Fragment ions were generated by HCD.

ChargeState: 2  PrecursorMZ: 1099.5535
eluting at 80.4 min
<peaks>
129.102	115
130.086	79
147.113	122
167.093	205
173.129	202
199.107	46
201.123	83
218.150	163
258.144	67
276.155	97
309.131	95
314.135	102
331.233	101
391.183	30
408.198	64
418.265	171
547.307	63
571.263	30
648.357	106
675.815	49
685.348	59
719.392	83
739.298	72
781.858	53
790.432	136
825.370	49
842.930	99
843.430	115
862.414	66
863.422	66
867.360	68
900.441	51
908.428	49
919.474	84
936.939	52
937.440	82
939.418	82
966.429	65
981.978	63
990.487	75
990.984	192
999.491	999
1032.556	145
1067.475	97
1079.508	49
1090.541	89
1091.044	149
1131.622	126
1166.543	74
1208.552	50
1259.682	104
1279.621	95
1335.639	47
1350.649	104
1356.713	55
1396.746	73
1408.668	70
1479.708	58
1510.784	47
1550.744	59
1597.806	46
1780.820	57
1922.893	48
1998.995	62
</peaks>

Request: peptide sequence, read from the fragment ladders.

Precursor record: m/z 1099.5535 | charge 2+ | neutral mass 2197.092 Da.

y ladder as read from the C-terminus, with water plus a proton (19.018) as the base:
y1 147.113: +128.095 = K
y2 218.150: +71.037 = A
y3 331.233: +113.083 = L/I
y4 418.265: +87.032 = S
y5 547.307: +129.042 = E
y6 648.357: +101.050 = T
y7 719.392: +71.035 = A
y8 790.432: +71.040 = A
y9 919.474: +129.042 = E
y10 1032.556: +113.082 = L/I
y11 1131.622: +99.066 = V
y12 1259.682: +128.060 = Q
y13 1396.746: +137.064 = H
y14 1510.784: +114.038 = N
y15 1597.806: +87.022 = S
From the final y ion to the whole peptide (MH+): 600.29 = an unread stretch

The b ions, taken from the N-terminus, build up from a proton (1.007):
b2 201.123: +200.116 = possibly L/I + S, or T + V
b? 939.418: +738.295 = an unread stretch
b? 1067.475: +128.057 = Q
b? 1166.543: +99.068 = V
b? 1279.621: +113.078 = L/I
b? 1408.668: +129.047 = E
b? 1479.708: +71.040 = A
b? 1550.744: +71.036 = A
b? 1780.820: +230.076 = possibly E + T

The complement of y 1597.806 lies 400.18 from b 201.123: an unread stretch

Reading, N- to C-terminus: [200.116][400.18]SNHQVLEAATESLAK (unresolved stretches are given as masses). Any L could be I.

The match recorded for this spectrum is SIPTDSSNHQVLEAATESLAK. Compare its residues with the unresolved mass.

SI accounts for the 200.116 gap (calc. 200.116).
PTDS accounts for the 400.18 gap (calc. 400.159).
Calculated mass 2197.086 Da; observed 2197.092 Da.

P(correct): 99%
Labelled peaks: 129.102 = y1-H2O, 130.086 = y1-NH3, 147.113 = y1, 173.129 = a2, 199.107 = int. PT, 201.123 = b2, 218.150 = y2, 314.135 = int. PTD, 331.233 = y3, 418.265 = y4, 547.307 = y5, 648.357 = y6, 719.392 = y7, 790.432 = y8, 842.930 = y16²⁺, 843.430 = y16²⁺+i, 900.441 = y17²⁺, 919.474 = y9, 939.418 = b9, 981.978 = b19-H2O²⁺, 990.487 = y19-H2O²⁺, 990.984 = b19²⁺, 999.491 = y19²⁺, 1032.556 = y10, 1067.475 = b10, 1090.541 = precursor-H2O²⁺, 1091.044 = precursor-NH3²⁺, 1131.622 = y11, 1166.543 = b11, 1259.682 = y12, 1279.621 = b12, 1396.746 = y13, 1408.668 = b13, 1479.708 = b14, 1510.784 = y14, 1550.744 = b15, 1597.806 = y15, 1780.820 = b17